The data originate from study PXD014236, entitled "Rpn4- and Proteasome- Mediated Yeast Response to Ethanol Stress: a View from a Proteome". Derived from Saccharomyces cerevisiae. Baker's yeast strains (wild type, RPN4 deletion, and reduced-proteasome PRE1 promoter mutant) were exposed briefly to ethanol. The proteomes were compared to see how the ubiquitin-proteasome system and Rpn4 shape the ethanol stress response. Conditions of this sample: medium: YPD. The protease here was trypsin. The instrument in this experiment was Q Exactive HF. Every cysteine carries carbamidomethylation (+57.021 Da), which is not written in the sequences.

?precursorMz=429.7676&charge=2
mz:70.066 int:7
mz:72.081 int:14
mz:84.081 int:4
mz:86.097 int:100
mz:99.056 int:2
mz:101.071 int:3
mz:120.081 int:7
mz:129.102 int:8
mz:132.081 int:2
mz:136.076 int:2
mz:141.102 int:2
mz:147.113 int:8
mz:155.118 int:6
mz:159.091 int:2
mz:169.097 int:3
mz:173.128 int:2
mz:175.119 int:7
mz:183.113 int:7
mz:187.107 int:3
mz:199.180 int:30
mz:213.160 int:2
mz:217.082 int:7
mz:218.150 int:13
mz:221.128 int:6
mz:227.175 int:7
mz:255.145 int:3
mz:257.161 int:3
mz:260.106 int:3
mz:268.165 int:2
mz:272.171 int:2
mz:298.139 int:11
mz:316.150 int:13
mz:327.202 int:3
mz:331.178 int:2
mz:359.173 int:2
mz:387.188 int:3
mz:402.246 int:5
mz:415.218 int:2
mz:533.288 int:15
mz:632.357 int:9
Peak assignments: 86.097 = imm L/I, 199.180 = a2, 533.288 = y5, 72.081 = imm V, 316.150 = internal VSE, 218.150 = y2, 298.139 = internal VSE-H2O, 632.357 = y6, 129.102 = y1-H2O, 147.113 = y1, 227.175 = b2, 217.082 = internal SE, 84.081 = imm K-NH3, 387.188 = internal SEVA, 187.107 = internal VS, 169.097 = internal VS-H2O, 213.160 = internal LV, 415.218 = internal VSEV
Proposed sequence: LLVSEVAK - probable, 95%
Modifications: none; Calculated mass: 857.5222 Da; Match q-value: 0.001; Protein match: Proteasome subunit alpha type-2 (PRE8, P23639); Protein positions: 109-116; Taxon: Saccharomyces cerevisiae; Neutral mass: 857.521 Da; Stretches of unproven order: S4-V6